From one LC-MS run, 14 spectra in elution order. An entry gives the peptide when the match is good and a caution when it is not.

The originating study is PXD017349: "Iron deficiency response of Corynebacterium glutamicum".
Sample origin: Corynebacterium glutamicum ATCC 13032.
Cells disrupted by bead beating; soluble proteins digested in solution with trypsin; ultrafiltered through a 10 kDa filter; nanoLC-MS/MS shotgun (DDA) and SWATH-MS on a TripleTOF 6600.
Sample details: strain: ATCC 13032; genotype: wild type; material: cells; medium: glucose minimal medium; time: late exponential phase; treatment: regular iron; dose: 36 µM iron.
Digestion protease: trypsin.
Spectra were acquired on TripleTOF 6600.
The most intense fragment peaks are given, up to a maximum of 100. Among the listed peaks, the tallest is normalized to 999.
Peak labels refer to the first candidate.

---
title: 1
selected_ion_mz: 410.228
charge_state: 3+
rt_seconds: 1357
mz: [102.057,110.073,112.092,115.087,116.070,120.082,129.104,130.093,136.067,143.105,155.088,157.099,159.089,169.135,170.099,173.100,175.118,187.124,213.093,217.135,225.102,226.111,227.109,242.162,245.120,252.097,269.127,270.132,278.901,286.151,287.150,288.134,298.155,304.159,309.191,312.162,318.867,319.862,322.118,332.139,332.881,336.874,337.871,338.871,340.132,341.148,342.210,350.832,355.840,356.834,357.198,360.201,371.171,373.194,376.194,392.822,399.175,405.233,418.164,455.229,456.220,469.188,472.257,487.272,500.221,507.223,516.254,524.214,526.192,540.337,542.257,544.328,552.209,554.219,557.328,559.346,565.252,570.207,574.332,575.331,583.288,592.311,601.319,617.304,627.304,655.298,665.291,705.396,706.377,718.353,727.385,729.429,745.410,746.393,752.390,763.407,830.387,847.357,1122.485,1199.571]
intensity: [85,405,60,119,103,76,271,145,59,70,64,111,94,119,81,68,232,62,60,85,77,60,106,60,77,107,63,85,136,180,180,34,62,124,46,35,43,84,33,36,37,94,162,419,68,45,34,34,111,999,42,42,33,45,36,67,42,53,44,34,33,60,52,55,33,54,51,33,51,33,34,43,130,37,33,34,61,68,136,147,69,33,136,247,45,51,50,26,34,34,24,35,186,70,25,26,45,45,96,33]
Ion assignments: none made
Ranked matches: no confident match

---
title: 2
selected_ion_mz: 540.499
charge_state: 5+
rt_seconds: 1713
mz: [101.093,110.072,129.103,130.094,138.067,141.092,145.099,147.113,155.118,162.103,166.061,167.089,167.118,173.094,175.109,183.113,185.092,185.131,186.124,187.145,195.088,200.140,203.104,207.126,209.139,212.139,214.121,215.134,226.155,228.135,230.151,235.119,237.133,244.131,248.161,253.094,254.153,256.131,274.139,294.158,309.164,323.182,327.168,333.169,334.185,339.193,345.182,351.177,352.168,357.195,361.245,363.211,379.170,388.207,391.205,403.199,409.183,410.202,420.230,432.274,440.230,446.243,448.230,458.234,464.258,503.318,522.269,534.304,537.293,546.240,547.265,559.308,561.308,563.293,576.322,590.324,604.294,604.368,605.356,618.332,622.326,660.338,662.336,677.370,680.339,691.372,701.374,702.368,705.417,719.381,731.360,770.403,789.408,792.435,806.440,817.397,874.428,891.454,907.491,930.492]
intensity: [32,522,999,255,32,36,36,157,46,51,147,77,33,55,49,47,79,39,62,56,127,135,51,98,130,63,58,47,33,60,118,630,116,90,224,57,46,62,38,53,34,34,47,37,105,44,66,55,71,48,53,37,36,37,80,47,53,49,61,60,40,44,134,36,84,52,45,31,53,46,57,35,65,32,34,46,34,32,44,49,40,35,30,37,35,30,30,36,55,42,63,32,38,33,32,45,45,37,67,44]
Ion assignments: imm(H) 110.072, y1-H2O+ 129.103, y1+ 147.113, b2-H2O+ 212.139, b2+ 230.151, int TAA 244.131, y2+ 248.161, int TTA-H2O 256.131, int TTA 274.139, int GHV 294.158, int HGK 323.182, int PHV 334.185, b6++ 339.193, int HVN 351.177, y3+ 361.245, int GHVD 409.183, y4+ 432.274, b4-H2O+ 446.243, int PHVN 448.230, b4+ 464.258, y5+ 503.318, y6+ 604.368, int PHVNIG 618.332, b6-NH3+ 660.338, b6+ 677.370, y7+ 705.417
Ranked matches:
1. TKPHVNIGTIGHVDHGKTTTTAAITK (prob. 90%)

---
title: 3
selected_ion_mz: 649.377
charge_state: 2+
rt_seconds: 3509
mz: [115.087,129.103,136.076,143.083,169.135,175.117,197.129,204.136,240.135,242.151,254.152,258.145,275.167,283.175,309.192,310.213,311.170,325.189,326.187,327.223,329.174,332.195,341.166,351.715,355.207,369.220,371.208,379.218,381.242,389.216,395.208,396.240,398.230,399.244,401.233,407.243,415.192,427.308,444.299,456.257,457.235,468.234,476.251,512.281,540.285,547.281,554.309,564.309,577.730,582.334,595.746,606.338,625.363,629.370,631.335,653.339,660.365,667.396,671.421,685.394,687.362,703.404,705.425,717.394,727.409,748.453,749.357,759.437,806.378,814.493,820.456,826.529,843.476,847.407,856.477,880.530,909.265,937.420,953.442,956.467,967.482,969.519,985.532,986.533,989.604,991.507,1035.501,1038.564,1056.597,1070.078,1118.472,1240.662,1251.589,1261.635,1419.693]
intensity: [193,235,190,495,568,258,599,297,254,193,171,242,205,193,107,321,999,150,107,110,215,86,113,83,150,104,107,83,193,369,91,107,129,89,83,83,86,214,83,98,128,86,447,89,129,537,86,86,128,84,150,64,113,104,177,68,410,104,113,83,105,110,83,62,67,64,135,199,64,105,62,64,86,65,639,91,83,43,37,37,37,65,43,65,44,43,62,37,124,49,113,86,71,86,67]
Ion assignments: a2+ 115.087, y1-H2O+ 129.103, b2+ 143.083, y2+ 204.136, b3+ 242.151, y3-NH3+ 258.145, y3+ 275.167, int IPV 310.213, b4-H2O+ 311.170, y4+ 332.195, y5+ 389.216, y6+ 476.251, y7+ 547.281, y8+ 660.365, y9+ 759.437, y10+ 856.477, y12+ 1056.597
Ranked matches:
1. AAVSIPVIASGGAGK (prob. 99%)

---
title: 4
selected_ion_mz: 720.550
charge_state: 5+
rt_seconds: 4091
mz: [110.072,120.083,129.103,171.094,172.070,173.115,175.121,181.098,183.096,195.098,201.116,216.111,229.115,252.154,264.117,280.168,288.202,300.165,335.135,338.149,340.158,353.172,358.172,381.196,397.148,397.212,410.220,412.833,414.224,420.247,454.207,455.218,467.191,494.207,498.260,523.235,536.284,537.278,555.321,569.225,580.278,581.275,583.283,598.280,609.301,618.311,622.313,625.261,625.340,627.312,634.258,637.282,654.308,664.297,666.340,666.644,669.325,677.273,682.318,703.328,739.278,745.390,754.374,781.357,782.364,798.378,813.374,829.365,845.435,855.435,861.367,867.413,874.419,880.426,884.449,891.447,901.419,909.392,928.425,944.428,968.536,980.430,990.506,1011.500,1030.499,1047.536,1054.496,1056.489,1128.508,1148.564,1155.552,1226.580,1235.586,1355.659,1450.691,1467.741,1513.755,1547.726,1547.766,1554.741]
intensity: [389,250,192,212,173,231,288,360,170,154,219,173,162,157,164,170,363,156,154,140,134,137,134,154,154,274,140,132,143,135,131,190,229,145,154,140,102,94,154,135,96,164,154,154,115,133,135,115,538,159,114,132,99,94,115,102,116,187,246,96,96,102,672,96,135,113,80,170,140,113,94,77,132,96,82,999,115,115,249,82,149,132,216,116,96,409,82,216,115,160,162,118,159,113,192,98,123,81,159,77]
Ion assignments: imm(H) 110.072, imm(F) 120.083, b2+ 172.070, y1+ 175.121, y2+ 288.202, int DGSH 397.148, int EAHE 467.191, y4-H2O+ 536.284, y4-NH3+ 537.278, b6-H2O+ 580.278, b6+ 598.280, y11-H2O++ 609.301, y11++ 618.311, y5+ 625.340, b7+ 669.325, y6+ 754.374, b8+ 798.378, y7-NH3+ 874.419, y7+ 891.447, y27+++ 901.419, y8+ 990.506, y9-NH3+ 1030.499, y9+ 1047.536, y10+ 1148.564, y24-NH3++ 1155.552, y14+ 1450.691, y15+ 1547.766
Ranked matches:
1. GNPTVEAEVFLDDGSHGVAGVPSGASTGVHEAHELR (prob. 90%)

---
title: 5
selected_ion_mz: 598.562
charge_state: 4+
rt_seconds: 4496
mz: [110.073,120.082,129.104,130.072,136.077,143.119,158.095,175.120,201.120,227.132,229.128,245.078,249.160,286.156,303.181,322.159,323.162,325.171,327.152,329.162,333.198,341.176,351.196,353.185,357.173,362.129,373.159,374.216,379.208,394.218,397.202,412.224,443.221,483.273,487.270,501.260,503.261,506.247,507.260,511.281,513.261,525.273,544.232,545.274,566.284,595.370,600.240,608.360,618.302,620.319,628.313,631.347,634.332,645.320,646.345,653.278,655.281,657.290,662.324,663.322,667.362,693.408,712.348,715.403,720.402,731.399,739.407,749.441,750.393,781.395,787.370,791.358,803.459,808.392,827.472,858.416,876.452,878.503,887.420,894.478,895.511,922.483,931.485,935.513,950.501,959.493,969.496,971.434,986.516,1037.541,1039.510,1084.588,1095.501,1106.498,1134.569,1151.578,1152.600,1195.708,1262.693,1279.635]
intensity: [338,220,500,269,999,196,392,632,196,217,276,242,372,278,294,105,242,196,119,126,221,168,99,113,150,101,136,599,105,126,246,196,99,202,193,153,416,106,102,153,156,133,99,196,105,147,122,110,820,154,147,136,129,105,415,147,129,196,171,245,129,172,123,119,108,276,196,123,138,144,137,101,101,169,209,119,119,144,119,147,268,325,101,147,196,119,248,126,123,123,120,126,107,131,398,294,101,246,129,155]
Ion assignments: imm(F) 120.082, imm(Y) 136.077, y1-NH3+ 158.095, y1+ 175.120, y2-NH3+ 229.128, a2+ 249.160, y3-NH3+ 286.156, y3+ 303.181, y4+ 374.216, int PDKA 412.224, b8-H2O++ 501.260, y5+ 503.261, a5+ 634.332, b5+ 662.324, b11++ 667.362, b7+ 922.483, y9+ 959.493, b9+ 1134.569
Ranked matches:
1. YINDRFLPDKAVDLIDEAGAR (prob. 90%)

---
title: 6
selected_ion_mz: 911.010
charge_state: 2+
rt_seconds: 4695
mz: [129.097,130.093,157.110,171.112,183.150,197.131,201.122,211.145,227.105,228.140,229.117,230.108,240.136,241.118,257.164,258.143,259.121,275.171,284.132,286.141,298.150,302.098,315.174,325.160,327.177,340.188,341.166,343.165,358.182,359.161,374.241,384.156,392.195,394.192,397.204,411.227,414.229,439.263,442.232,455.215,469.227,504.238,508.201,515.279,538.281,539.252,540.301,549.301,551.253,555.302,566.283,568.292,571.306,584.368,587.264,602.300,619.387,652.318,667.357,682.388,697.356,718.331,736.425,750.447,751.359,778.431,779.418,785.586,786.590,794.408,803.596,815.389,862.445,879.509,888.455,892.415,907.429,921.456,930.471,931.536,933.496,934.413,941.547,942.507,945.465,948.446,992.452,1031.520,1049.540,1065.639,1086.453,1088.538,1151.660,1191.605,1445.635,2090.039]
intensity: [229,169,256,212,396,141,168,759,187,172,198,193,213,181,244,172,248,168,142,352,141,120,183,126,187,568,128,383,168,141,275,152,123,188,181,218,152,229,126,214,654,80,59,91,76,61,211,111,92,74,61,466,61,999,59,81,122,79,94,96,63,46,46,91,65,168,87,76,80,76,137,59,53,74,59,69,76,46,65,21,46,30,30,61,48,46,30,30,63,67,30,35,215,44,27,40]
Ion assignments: y2-H2O+ 257.164, a3+ 258.143, y2+ 275.171, b3+ 286.141, b4+ 343.165, y3+ 374.241, b5+ 442.232, y5+ 584.368, b7-H2O+ 652.318, y8+ 941.547, y10+ 1151.660
Ranked matches:
1. GDLGVEVPLEEVPLVQK (prob. 90%)

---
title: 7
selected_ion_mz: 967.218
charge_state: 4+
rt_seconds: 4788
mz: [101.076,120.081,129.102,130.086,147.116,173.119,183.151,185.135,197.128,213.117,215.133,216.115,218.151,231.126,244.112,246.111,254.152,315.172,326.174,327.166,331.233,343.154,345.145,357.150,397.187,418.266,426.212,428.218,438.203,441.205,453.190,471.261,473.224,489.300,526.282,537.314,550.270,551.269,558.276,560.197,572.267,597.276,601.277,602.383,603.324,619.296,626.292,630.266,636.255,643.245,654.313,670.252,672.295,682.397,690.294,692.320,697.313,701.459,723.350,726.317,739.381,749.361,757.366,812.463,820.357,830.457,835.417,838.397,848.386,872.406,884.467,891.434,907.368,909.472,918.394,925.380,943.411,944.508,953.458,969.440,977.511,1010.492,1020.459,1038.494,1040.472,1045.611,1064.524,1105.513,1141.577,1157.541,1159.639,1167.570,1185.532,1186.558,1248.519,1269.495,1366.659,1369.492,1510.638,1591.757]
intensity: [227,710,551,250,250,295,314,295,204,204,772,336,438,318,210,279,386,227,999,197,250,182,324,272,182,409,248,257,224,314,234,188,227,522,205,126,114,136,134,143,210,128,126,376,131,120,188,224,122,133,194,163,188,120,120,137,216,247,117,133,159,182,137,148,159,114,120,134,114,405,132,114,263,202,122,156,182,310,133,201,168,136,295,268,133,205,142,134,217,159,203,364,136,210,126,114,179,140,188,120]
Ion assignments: imm(F) 120.081, y1-H2O+ 129.102, y1-NH3+ 130.086, y2+ 218.151, y3+ 331.233, y4+ 418.266, y5+ 489.300, y6+ 602.383, y7+ 701.459, b8+ 838.397, b9-H2O+ 891.434, a10+ 1010.492, b10-H2O+ 1020.459, b10+ 1038.494, y11+ 1159.639, b11+ 1185.532, b15-H2O+ 1591.757
Ranked matches:
1. EIASGKHDAEFPIDVFQTGSGTSSNMNTNEVIASIAK (prob. 90%)

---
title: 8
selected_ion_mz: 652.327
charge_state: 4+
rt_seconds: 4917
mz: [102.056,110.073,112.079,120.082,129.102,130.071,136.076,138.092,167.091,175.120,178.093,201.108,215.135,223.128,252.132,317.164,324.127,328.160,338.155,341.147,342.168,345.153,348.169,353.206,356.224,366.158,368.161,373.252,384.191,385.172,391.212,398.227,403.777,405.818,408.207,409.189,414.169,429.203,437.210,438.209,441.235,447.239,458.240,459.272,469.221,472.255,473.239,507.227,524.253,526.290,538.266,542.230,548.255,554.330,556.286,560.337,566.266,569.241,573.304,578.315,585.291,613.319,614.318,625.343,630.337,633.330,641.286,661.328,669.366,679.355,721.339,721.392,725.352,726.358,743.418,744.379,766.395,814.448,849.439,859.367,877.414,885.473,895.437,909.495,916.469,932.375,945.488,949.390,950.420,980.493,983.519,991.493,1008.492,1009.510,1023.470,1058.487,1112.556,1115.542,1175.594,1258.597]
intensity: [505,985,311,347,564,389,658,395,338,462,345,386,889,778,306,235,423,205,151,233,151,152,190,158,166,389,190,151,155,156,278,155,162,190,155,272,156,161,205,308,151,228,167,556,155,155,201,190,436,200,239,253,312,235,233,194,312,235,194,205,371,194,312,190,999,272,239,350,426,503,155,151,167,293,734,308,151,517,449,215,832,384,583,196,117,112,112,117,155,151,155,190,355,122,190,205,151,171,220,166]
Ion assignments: a1+ 102.056, imm(H) 110.073, y1+ 175.120, a2+ 215.135, int GHE 324.127, b4+ 437.210, y5+ 459.272, b5-H2O+ 548.255, y6-NH3+ 556.286, b5+ 566.266, y6+ 573.304, y7+ 630.337, b6-H2O+ 661.328, y8+ 743.418, y9+ 814.448, b8-H2O+ 877.414, y10+ 885.473, b18-NH3++ 980.493, b9+ 1008.492
Ranked matches:
1. ELGHEITDILEIENDAALGNGGLGR (prob. 45%)
2. ELGHELTDILEIENDAALGNGGLGR (prob. 45%)

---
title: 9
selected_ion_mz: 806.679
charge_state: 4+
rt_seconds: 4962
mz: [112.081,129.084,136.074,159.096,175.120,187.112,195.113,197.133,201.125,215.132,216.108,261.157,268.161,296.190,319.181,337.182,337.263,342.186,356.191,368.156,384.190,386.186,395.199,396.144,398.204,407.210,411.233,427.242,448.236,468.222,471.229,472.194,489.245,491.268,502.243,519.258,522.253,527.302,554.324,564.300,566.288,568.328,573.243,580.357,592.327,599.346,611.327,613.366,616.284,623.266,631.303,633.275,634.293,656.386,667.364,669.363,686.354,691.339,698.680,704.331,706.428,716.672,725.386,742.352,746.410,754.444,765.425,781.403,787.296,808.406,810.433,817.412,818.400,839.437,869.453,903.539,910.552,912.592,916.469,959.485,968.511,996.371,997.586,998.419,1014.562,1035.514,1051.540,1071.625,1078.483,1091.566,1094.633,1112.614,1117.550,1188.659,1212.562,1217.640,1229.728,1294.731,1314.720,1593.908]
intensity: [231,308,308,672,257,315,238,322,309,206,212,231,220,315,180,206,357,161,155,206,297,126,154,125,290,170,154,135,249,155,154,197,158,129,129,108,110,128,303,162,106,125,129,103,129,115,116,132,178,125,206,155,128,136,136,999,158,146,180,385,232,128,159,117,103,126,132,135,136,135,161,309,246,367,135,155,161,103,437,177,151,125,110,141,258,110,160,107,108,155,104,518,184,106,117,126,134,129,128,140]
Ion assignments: y1+ 175.120, b9-H2O++ 411.233, y5+ 519.258, b7+ 669.363, y7+ 704.331, b8-NH3+ 765.425, y8+ 817.412, y9+ 916.469, y11+ 1112.614
Ranked matches:
1. GRAVGIDLGTTNSVVSVLEGGEPVVIANAEGSR (prob. 60%)

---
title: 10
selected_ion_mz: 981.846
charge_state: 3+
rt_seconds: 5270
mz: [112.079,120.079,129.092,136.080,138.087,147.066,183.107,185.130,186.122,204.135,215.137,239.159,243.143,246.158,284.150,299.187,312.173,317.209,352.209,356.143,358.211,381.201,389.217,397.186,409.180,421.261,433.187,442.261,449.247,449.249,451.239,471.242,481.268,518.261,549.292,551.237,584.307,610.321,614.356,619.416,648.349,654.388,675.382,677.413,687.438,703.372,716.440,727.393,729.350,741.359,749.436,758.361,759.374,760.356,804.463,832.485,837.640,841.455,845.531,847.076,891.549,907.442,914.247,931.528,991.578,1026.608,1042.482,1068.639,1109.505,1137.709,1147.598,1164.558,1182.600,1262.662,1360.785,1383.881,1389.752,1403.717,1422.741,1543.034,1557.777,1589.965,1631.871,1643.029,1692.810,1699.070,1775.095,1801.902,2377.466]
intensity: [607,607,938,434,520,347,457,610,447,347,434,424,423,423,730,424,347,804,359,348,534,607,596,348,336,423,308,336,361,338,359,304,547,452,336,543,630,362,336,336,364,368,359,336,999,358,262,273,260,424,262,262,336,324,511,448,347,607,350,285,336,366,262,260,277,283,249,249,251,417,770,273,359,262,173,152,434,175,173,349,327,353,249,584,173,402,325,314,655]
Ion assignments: b2+ 243.143, y2+ 246.158, y6+ 687.438, b7+ 841.455, y8+ 931.528, y10+ 1147.598, b13-NH3+ 1422.741, y15+ 1692.810
Ranked matches:
1. NKELQDIIAILGMDELSEEDKITVAR (prob. 90%)

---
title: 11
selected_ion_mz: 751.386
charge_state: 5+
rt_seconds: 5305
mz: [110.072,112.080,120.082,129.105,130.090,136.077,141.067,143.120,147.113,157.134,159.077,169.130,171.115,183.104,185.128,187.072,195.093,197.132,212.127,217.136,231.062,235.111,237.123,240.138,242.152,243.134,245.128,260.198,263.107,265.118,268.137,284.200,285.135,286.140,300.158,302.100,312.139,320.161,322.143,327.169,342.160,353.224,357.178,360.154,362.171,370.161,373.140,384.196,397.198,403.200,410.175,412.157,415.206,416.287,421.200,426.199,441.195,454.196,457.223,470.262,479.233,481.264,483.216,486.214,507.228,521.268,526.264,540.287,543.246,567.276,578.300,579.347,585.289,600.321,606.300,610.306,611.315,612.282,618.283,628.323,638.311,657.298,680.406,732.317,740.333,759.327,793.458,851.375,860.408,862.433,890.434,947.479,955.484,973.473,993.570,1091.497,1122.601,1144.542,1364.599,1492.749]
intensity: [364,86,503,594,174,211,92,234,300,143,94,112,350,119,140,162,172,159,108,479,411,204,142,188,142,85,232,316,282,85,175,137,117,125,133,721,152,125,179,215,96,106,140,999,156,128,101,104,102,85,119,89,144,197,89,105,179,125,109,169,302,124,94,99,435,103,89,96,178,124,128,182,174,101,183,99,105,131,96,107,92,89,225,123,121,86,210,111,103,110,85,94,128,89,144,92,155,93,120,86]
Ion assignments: imm(H) 110.072, imm(F) 120.082, imm(Y) 136.077, a2+ 143.120, y1+ 147.113, b2+ 171.115, int GLA 242.152, y2+ 260.198, b3+ 284.200, int LAD 300.158, int ADD 302.100, int YGV 320.161, int TYG 322.143, int GLAD 357.178, int PFD 360.154, int DFV 362.171, int FDF 410.175, y4+ 416.287, b5+ 470.262, int PFDF 507.228, b6-H2O+ 567.276, y5+ 579.347, b6+ 585.289, b7-H2O+ 638.311, y6+ 680.406, y9+ 993.570, y10+ 1122.601, y27++ 1492.749
Ranked matches:
1. LGLADDALPFDFVFHGGSGSEKEKIEEALTYGVIK (prob. 90%)

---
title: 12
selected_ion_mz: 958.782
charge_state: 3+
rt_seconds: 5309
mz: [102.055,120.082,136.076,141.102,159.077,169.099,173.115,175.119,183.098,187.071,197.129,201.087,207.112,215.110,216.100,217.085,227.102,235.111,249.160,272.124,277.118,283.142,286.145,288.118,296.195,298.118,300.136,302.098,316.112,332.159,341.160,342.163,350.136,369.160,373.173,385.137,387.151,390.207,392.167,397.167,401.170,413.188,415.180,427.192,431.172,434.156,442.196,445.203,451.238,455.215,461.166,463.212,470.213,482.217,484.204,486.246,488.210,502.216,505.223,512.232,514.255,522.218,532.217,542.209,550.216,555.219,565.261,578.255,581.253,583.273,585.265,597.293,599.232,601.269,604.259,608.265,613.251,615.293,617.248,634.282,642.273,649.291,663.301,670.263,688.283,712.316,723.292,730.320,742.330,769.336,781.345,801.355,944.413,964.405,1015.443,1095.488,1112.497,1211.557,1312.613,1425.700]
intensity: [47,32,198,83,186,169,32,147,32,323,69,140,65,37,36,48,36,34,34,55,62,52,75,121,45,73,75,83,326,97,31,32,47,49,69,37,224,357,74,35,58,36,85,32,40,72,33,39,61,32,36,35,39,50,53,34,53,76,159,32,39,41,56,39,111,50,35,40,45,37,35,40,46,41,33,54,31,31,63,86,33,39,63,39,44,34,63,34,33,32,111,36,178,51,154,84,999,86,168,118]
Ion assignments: imm(E) 102.055, imm(F) 120.082, imm(Y) 136.076, int PA-CO 141.102, a2+ 159.077, int PA 169.099, y1+ 175.119, b2+ 187.071, int VP 197.129, int AE 201.087, int AEA 272.124, int FE 277.118, a3+ 288.118, int GED 302.098, b3+ 316.112, int PAY 332.159, b4+ 387.151, y3+ 390.207, int GEDV 401.170, int LGED 415.180, y4-NH3+ 488.210, a5+ 522.218, b5+ 550.216, y10-H2O++ 597.293, y5-NH3+ 617.248, y5+ 634.282, b6+ 663.301, y6+ 781.345, y7+ 944.413, b9+ 964.405, y8+ 1015.443, y9-NH3+ 1095.488, y9+ 1112.497, y10+ 1211.557, y11+ 1312.613, y12+ 1425.700
Ranked matches:
1. DAEAYLGEDVTDAVITVPAYFEDSQR (prob. 99%)

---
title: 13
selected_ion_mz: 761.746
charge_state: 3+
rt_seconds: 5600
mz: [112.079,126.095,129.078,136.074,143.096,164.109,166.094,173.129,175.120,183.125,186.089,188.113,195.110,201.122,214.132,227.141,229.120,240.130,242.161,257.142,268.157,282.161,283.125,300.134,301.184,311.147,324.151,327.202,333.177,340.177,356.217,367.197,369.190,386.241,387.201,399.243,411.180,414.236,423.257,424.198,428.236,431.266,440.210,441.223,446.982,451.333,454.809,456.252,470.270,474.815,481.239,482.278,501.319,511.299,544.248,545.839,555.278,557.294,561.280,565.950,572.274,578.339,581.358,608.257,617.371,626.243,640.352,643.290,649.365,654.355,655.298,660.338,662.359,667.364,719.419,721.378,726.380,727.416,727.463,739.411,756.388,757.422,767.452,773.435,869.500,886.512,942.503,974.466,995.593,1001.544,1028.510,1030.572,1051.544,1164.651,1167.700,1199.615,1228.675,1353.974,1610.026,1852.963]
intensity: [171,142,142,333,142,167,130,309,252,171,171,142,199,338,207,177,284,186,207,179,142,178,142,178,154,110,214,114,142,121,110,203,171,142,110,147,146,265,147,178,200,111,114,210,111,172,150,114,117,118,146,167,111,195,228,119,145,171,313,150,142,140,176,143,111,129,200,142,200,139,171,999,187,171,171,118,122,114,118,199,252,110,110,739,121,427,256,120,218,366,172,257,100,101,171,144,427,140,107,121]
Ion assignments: a2+ 173.129, y1+ 175.120, b2+ 201.122, int NNA 300.134, y5-NH3+ 544.248, b5+ 557.294, y5+ 561.280, y6+ 660.338, b7-H2O+ 739.411, y7-NH3+ 756.388, b7+ 757.422, y7+ 773.435, y8-NH3+ 869.500, y8+ 886.512, b9+ 942.503, y9+ 1001.544, y12+ 1228.675
Ranked matches:
1. SLVQETVNALGGLDILVNNASR (prob. 99%)

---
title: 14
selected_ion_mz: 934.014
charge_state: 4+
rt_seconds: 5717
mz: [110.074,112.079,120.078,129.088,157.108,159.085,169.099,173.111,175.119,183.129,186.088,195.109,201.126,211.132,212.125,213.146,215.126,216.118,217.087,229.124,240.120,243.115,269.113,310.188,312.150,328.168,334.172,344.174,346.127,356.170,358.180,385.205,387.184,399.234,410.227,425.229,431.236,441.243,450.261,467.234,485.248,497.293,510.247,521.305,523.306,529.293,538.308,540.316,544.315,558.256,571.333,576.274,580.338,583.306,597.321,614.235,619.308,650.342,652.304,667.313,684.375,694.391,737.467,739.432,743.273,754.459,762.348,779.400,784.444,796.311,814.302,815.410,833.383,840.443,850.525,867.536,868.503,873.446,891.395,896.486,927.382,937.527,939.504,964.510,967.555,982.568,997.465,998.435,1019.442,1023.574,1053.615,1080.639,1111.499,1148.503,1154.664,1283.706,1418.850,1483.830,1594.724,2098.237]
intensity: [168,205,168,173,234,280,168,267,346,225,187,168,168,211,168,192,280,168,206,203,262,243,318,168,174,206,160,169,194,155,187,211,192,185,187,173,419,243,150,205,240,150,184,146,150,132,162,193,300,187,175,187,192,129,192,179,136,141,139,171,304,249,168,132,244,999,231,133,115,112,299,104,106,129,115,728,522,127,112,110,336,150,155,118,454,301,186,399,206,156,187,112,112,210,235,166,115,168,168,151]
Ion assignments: y1-H2O+ 157.108, y1+ 175.119, y4++ 216.118, b3-H2O+ 310.188, b6-NH3++ 334.172, int SEE 346.127, b7++ 399.234, y4+ 431.236, int AQLQ 441.243, y5+ 544.315, b6+ 684.375, y7+ 754.459, y8-NH3+ 850.525, y8+ 867.536, b8+ 868.503, b9+ 967.555, y9+ 982.568, y10+ 1053.615, b10+ 1080.639, y11+ 1154.664, y12+ 1283.706, y14+ 1483.830
Ranked matches:
1. KAQLQDIAVLTGGQVISEEVGLSLETADLPLLGQAR (prob. 90%)